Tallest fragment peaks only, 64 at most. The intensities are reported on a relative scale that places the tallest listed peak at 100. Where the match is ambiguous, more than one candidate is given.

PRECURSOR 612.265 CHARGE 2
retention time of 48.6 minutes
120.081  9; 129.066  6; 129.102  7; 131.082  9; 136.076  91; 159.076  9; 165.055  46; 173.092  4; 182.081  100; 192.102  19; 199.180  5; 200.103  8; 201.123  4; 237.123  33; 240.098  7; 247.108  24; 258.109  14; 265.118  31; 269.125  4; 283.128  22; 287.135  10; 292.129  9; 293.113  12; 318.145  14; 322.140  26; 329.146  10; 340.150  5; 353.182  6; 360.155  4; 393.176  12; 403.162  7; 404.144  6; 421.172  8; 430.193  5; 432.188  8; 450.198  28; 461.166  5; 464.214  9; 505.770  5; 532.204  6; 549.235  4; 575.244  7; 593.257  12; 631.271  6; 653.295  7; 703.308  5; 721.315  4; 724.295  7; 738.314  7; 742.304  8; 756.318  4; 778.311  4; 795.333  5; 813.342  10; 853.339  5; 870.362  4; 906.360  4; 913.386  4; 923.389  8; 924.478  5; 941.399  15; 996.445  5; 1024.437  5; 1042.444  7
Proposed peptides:
#1 YTAQEYGAGTY - firm, 99%
PTMs: none
Elemental formula: C55H74N12O20
Bonds covered: 8 of 10
Observed mass: 1222.515 Da
Residues whose order the peaks leave open: Y1-T2, A3-Q4
What each peak is: 129.07 = GA internal; 131.08 = GT-CO internal; 136.08 = imm Y; 159.08 = GT internal; 173.09 = TA internal; 182.08 = y1+; 200.10 = AQ internal; 237.12 = a2+; 240.10 = QE-H2O internal; 247.11 = b2-H2O+; 258.11 = QE internal; 265.12 = b2+; 283.13 = y2+; 287.14 = GAGT internal; 292.13 = YGA internal; 293.11 = EY internal; 318.15 = b3-H2O+; 322.14 = y3-H2O+; 329.15 = AQE internal; 340.15 = y3+; 393.18 = y4-H2O+; 403.16 = QEY-H2O internal; 421.17 = QEY internal; 430.19 = TAQE internal; 450.20 = y5-H2O+; 464.21 = b4+; 575.24 = b5-H2O+; 593.26 = b5+; 631.27 = y6+; 738.31 = b6-H2O+; 742.30 = y7-H2O+; 756.32 = b6+; 795.33 = b7-H2O+; 813.34 = b7+; 870.36 = y8-H2O+; 923.39 = b9-H2O+; 941.40 = b9+; 1024.44 = b10-H2O+; 1042.44 = b10+

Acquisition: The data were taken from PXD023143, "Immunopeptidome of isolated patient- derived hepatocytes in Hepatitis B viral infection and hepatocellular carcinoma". Organism: Homo sapiens. Sample details: extract: HLA-I bound peptides (immunoprecipitation). No protease step here; the peptides were measured undigested. The fragmentation method was HCD, and the measurements were made on Orbitrap Fusion Lumos.